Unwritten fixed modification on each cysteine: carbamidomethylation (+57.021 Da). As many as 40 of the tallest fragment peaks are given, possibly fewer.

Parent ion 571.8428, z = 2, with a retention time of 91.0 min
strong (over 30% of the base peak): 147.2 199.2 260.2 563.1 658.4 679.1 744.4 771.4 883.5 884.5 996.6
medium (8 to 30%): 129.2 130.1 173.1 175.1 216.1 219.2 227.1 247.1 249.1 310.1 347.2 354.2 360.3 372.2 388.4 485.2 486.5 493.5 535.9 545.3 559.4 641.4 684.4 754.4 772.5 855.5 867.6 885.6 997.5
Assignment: NEKLLRELK - 75%
Peak identities: {"147.2": "y1", "216.1": "a2", "227.1": "b2-NH3", "260.2": "y2", "354.2": "b3-H2O", "372.2": "b3", "485.2": "b4", "545.3": "y4", "563.1": "prec-H2O++", "641.4": "y5-NH3", "658.4": "y5", "754.4": "b6", "771.4": "y6", "772.5": "y6 M+1", "883.5": "b7", "884.5": "b7 M+1", "996.6": "b8", "997.5": "b8 M+1"}

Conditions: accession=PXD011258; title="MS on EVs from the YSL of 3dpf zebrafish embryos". The biological material was derived from Danio rerio. The study characterises extracellular vesicles (exosomes) in zebrafish using CD63-pHluorin as a marker. EVs from cultured zebrafish fibroblasts were profiled first. Then EVs from dissociated 3 dpf embryos expressing CD63-pHluorin in the yolk syncytial layer were enriched by GFP-trap and compared with a background pull-down from non-expressing control embryos. Experimental condition: material: extracellular vesicles. The sample was digested using trypsin. Spectra were acquired by HCD fragmentation; the instrument was LTQ Orbitrap. MS2 resolution: low (0.5 m/z tolerance).